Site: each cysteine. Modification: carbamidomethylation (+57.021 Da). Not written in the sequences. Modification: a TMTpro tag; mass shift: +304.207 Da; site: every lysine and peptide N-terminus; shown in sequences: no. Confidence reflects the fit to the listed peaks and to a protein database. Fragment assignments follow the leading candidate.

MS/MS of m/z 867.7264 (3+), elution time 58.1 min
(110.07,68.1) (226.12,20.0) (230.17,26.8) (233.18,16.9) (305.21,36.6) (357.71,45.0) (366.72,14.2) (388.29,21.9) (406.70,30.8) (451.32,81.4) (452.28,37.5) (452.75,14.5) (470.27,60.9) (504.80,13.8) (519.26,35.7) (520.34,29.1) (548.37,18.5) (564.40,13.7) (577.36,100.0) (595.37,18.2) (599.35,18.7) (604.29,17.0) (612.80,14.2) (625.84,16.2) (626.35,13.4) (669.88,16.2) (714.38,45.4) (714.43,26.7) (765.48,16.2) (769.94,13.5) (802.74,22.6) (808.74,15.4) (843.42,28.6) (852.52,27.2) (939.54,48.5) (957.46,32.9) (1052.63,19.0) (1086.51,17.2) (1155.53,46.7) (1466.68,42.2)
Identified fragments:
y1+ +K 451.32
y4++ +HGS(ph) 406.70
y6++ +PQ 519.26
b1+ +F 452.28
b2+ +F 599.35
b3+ +D 714.38
b4+ +E 843.42
b6+ +NE 1086.51
y2-H3PO4+ 520.34
y3-H3PO4+ 577.36
y4-H3PO4++ 357.71
y6-H3PO4+ 939.54
y6-H3PO4++ 470.27
y9-H3PO4++ 625.84
b7-H3PO4+ 1155.53
b10-H3PO4+ 1466.68
internal-PQ 226.12
H immonium 110.07
intact tag 305.21
Assignment: FFDENES(ph)PVDPQHGS(ph)K
Reliability: 99%
PTMs: phosphorylation on S7 and phosphorylation on S15
Chemical formula: C96[13C]14H165N23[15N]4O41P2
Intensity explained: 67%
Bonds covered: 8 of 15
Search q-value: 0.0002
Protein: Protein GOLM2 (GOLM2, Q6P4E1)
Residues: 360-375

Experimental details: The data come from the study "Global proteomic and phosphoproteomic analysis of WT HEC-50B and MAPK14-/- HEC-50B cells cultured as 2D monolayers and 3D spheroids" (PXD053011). The sample originates from Homo sapiens. Sample details: strain: HEC-50B; material: cells; time: 12 days culture; extract: phosphopeptides (Fe-NTA enrichment); mixed conditions: wild type and MAPK14 knockout, 2D monolayer and 3D spheroid; fraction: 3. Digest: trypsin. Instrument: Orbitrap Exploris 480, HCD.